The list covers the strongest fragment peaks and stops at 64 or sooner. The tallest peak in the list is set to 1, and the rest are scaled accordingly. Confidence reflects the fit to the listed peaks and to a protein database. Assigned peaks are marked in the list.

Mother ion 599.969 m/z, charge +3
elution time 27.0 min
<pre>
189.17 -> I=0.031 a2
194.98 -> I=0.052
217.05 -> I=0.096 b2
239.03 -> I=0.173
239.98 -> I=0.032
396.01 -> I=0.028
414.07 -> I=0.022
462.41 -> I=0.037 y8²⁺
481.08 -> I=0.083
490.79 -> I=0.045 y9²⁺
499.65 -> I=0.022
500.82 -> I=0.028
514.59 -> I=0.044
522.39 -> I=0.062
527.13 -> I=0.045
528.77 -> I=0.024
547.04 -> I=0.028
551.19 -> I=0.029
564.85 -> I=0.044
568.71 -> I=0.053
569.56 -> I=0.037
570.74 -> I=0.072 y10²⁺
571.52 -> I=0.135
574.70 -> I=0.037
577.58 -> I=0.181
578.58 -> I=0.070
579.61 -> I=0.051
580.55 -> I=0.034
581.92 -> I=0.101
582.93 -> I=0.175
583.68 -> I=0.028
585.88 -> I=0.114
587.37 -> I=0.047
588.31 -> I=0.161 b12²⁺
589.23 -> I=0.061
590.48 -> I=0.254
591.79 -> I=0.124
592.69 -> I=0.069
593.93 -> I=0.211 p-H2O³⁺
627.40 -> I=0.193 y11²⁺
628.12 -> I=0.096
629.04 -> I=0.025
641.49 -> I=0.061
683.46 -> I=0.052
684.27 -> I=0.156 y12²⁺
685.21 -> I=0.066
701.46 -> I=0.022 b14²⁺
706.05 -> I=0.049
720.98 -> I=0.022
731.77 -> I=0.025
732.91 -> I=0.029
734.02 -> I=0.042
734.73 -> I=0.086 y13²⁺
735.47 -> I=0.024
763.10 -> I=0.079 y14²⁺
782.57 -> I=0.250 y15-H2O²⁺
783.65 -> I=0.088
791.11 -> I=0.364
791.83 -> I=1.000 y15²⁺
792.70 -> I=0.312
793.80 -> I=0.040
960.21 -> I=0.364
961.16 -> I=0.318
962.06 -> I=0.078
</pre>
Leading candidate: SEGGTILC[Carbamidomethyl]GGSRPEHLK
ID confidence: almost certain
Modifications: carbamidomethylation on C8
Intensity explained: 36%

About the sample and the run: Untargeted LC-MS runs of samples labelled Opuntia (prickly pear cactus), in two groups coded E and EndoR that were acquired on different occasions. The peptides result from digestion with trypsin. Fragmentation method: CID. Fragment masses are of low resolution, good to about 0.5 m/z.